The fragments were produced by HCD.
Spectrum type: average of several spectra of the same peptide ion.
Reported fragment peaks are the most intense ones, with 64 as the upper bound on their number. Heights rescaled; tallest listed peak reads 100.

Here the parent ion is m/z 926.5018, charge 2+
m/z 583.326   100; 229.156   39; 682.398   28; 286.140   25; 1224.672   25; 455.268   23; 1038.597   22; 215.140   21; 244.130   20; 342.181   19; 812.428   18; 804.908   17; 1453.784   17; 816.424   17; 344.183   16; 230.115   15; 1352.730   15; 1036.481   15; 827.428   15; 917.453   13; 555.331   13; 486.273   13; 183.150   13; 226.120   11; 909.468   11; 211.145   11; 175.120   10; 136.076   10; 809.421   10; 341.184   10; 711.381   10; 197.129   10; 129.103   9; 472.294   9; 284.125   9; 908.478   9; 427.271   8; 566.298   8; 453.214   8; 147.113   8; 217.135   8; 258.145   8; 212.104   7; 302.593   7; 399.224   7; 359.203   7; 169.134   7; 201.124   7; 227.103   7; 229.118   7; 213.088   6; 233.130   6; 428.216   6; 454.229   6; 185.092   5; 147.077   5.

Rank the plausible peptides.
DGILTQWLLTSYSARK [99%]

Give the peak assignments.
129.103 -> y1-H2O | 136.076 -> immonium Y | 147.113 -> y1 | 258.145 -> a3 | 286.140 -> b3 | 399.224 -> b4 | 711.381 -> y6 | 812.428 -> y7 | 908.478 -> y8-NH3 | 1038.597 -> y9 | 1224.672 -> y10 | 1352.730 -> y11 | 1453.784 -> y12

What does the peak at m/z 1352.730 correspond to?
The annotation at m/z 1352.730 is y11, which stands for the last 11 residues (QWLLTSYSARK), charge 1+.

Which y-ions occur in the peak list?
y1, y6, y7, y9, y10, y11 and y12.